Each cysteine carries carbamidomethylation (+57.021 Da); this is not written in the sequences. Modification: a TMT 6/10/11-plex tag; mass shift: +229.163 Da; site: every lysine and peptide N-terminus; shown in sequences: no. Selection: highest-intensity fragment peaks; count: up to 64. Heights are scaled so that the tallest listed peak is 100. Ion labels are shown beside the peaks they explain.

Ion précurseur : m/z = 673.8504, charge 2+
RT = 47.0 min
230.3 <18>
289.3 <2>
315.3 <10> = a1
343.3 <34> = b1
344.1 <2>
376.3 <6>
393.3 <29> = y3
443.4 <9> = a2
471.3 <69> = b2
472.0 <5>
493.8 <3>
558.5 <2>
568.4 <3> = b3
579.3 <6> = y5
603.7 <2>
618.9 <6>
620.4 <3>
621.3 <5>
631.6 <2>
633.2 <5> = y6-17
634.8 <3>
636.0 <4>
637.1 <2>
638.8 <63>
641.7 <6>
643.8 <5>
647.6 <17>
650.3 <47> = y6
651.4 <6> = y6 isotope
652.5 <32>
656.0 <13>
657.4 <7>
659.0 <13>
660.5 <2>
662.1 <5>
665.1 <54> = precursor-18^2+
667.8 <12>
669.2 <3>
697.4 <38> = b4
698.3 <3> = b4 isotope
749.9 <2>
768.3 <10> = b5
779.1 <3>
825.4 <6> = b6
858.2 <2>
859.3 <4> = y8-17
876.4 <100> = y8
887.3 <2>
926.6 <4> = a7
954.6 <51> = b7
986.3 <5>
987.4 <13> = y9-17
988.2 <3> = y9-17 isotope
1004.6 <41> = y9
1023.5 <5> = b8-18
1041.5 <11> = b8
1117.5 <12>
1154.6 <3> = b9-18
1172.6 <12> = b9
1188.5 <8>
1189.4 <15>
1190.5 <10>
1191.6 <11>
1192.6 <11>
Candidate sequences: {"LQPEAGESMR": "firm"}
Calculated mass: 1345.6863 Da; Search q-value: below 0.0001; Precursor neutral mass: 1345.686 Da; Residues whose order the peaks leave open: none

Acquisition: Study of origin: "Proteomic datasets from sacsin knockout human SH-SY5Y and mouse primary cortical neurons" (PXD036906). The sample analysed here came from Mus musculus. Protease: trypsin. Dissociation method: CID. Low-resolution MS/MS; allow 0.5 m/z on fragment masses.